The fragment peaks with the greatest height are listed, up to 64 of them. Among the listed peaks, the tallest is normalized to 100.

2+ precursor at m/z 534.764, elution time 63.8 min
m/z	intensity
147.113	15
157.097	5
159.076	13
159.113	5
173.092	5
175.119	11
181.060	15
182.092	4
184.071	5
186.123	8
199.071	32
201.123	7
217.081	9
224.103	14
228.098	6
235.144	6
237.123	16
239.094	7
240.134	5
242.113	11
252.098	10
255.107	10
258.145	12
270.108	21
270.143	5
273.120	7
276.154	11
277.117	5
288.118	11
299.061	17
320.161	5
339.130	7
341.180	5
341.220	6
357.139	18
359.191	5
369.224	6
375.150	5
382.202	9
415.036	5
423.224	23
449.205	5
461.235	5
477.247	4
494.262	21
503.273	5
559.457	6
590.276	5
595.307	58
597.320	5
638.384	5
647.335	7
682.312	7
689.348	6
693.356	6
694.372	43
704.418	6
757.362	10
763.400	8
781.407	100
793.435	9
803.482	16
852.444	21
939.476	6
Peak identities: 147.113 = y1, 276.154 = y2, 423.224 = y3, 494.262 = y4, 595.307 = y5, 694.372 = y6, 781.407 = y7, 852.444 = y8, 939.476 = y9, 217.081 = b2, 288.118 = b3, 375.150 = b4, 258.145 = y2-H2O, 763.400 = y7-H2O, 382.202 = y7-H2O(2+), 461.235 = y9-H2O(2+), 199.071 = b2-H2O, 270.108 = b3-H2O, 357.139 = b4-H2O, 159.076 = int(SA), 173.092 = int(TA), 201.123 = int(VT), 277.117 = int(FE), 320.161 = int(TAF), 359.191 = int(ASVT), 449.205 = int(TAFE)
Peptide matches:
- (+42.01)-SSASVTAFEK	99%
Modified residues: acetylation on the N-terminus | Formula: C46H73N11O18 | Theoretical neutral mass: 1067.5135 Da | Cleavages seen: 9 of 9 | Source protein: HAUS augmin-like complex subunit 6 (HAUS6, Q7Z4H7) | Residues: 2-11 | Protein's organism: Homo sapiens

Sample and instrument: The specimen is from Homo sapiens. Sample conditions: strain: NB4; material: cells; medium: RPMI-1640; method: label-free nanoLC-MS/MS, Q Exactive, Top10 HCD. Proteolytic enzyme: trypsin. Fragmentation | HCD.